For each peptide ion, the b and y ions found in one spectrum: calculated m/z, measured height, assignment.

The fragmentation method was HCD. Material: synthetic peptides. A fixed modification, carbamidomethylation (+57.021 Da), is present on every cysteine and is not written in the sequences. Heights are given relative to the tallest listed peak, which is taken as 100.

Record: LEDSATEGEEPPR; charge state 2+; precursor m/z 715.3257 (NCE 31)
175.119 | 19 y1
243.134 | 46 b2
272.172 | 14 y2
358.161 | 26 b3
369.224 | 81 y3
684.331 | 60 y6
813.374 | 57 y7
914.421 | 100 y8
985.458 | 28 y9
1072.491 | 38 y10
1187.517 | 88 y11
1316.560 | 22 y12

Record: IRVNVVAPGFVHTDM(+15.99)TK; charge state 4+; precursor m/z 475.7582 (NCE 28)
147.113 | 3 y1
242.156 | 3 b4 2+
248.160 | 2 y2
270.192 | 1 b2
291.690 | 5 b5 2+
341.224 | 4 b6 2+
369.261 | 1 b3
374.668 | 3 y6 2+
376.742 | 1 b7 2+
383.518 | 24 y10 3+
395.196 | 4 y3
407.197 | 1 y11 3+
424.203 | 2 y7 2+
483.304 | 34 b4
497.737 | 4 y8 2+
510.223 | 3 y4
526.247 | 16 y9 2+
544.280 | 1 y15 3+
574.774 | 95 y10 2+
582.372 | 100 b5
610.292 | 50 y11 2+
611.271 | 16 y5
659.827 | 3 y12 2+
681.441 | 20 b6
748.329 | 15 y6
752.478 | 8 b7
847.398 | 7 y7
994.466 | 2 y8
1051.488 | 4 y9
1148.541 | 1 y10

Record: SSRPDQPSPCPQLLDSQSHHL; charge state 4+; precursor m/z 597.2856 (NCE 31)
132.102 | 2 y1
136.078 | 8 y3 3+
175.071 | 3 b2
269.161 | 14 y2
331.172 | 9 b3
336.159 | 15 b6 2+
354.675 | 5 y6 2+
384.685 | 13 b7 2+
412.188 | 7 y7 2+
428.201 | 24 b8 2+
468.730 | 4 y8 2+
493.252 | 7 y4
511.249 | 12 y13 3+
543.252 | 41 b5
605.269 | 3 b11 2+
637.828 | 48 y11 2+
669.299 | 3 b12 2+
671.311 | 100 b6
708.342 | 17 y6
717.843 | 17 y12 2+
725.841 | 5 b13 2+
766.370 | 80 y13 2+
809.886 | 3 y14 2+
823.369 | 28 y7
858.412 | 9 y15 2+
936.453 | 21 y8
1049.537 | 12 y9
1274.649 | 41 y11

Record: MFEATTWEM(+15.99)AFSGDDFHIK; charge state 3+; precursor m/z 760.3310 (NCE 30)
147.113 | 11 y1
260.197 | 13 y2
279.116 | 49 b2
397.256 | 18 y3
408.159 | 25 b3
416.203 | 1 y7 2+
459.719 | 5 y8 2+
479.196 | 8 b4
533.254 | 6 y9 2+
544.324 | 25 y4
568.772 | 1 y10 2+
580.244 | 4 b5
642.290 | 6 y11 2+
659.351 | 17 y5
681.291 | 4 b6
706.811 | 2 y12 2+
774.378 | 9 y6
799.851 | 10 y13 2+
831.400 | 49 y7
850.375 | 9 y14 2+
867.371 | 3 b7
900.898 | 6 y15 2+
918.432 | 100 y8
936.417 | 7 y16 2+
996.413 | 6 b8
1000.938 | 6 y17 2+
1065.500 | 56 y9
1074.473 | 5 y18 2+
1136.537 | 37 y10
1214.486 | 2 b10
1283.573 | 17 y11
1412.615 | 12 y12
1598.694 | 4 y13

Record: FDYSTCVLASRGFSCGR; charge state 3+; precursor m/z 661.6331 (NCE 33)
175.119 | 20 y1
263.103 | 24 b2
420.201 | 25 y7 2+
463.717 | 4 y8 2+
499.235 | 13 y9 2+
555.777 | 20 y10 2+
605.311 | 26 y11 2+
683.293 | 6 y6
685.327 | 45 y12 2+
735.851 | 63 y13 2+
779.367 | 99 y14 2+
839.394 | 26 y7
860.898 | 100 y15 2+
918.412 | 46 y16 2+
1209.616 | 19 y11

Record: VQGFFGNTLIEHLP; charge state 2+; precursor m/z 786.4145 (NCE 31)
116.071 | 10 y1
228.134 | 100 b2
229.155 | 8 y2
285.156 | 67 b3
366.214 | 17 y3
432.224 | 12 b4
495.256 | 14 y4
570.806 | 3 y10 2+
579.293 | 4 b5
608.340 | 13 y5
672.341 | 6 b12 2+
672.851 | 3 y12 2+
721.424 | 4 y6
822.472 | 8 y7
936.515 | 5 y8
964.489 | 3 b9
993.536 | 22 y9
1140.605 | 26 y10
1287.673 | 6 y11
1343.674 | 3 b12
1344.695 | 44 y12
1456.758 | 3 b13

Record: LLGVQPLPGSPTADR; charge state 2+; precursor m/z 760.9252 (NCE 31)
175.119 | 27 y1
227.175 | 45 b2
284.197 | 53 b3
383.265 | 27 b4
400.698 | 14 y8 2+
511.324 | 24 b5
559.283 | 15 y5
608.377 | 7 b6
800.390 | 64 y8
913.474 | 10 y9
1010.527 | 100 y10
1138.585 | 14 y11

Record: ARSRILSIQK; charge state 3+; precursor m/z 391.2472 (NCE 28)
147.113 | 28 y1
228.146 | 2 b2
236.143 | 7 b4 2+
238.147 | 1 y4 2+
275.171 | 3 y2
292.685 | 1 b5 2+
315.178 | 1 b3
349.227 | 5 b6 2+
388.255 | 2 y3
392.743 | 85 b7 2+
449.285 | 90 b8 2+
471.279 | 1 b4
472.798 | 4 y8 2+
475.287 | 6 y4
513.314 | 100 b9 2+
588.372 | 2 y5
701.456 | 1 y6
784.479 | 2 b7
897.563 | 3 b8

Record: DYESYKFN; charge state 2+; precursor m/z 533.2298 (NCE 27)
133.061 | 21 y1
279.098 | 85 b2
280.129 | 14 y2
286.147 | 1 y4 2+
329.663 | 1 y5 2+
394.185 | 1 y6 2+
408.140 | 21 b3
408.224 | 35 y3
467.203 | 3 b7 2+
475.716 | 4 y7 2+
495.172 | 5 b4
571.287 | 29 y4
658.320 | 92 y5
786.330 | 1 b6
787.362 | 100 y6
933.399 | 6 b7

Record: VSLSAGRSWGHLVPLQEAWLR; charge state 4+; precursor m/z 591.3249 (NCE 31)
175.119 | 17 y1
187.108 | 23 b2
237.645 | 2 y3 2+
273.163 | 2 y4 2+
288.203 | 19 y2
380.197 | 4 b11 3+
417.891 | 2 b12 3+
450.914 | 7 b13 3+
458.256 | 2 y7 2+
458.261 | 2 b5
474.282 | 49 y3
483.265 | 2 b14 3+
506.782 | 43 y8 2+
545.319 | 59 y4
569.791 | 73 b11 2+
626.333 | 85 b12 2+
674.362 | 89 y5
675.867 | 100 b13 2+
681.388 | 1 y11 2+
688.369 | 5 y18 3+
724.394 | 12 b14 2+
726.064 | 6 y19 3+
755.075 | 8 y20 3+
780.936 | 30 b15 2+
802.421 | 44 y6
844.965 | 12 b16 2+
909.487 | 4 b17 2+
915.505 | 10 y7
944.495 | 2 b9
945.005 | 2 b18 2+
1001.516 | 7 b10
1012.557 | 84 y8
1032.050 | 2 y18 2+
1094.587 | 2 b20 2+
1111.626 | 10 y9
1138.575 | 5 b11
1224.710 | 4 y10
1251.659 | 9 b12
1350.728 | 15 b13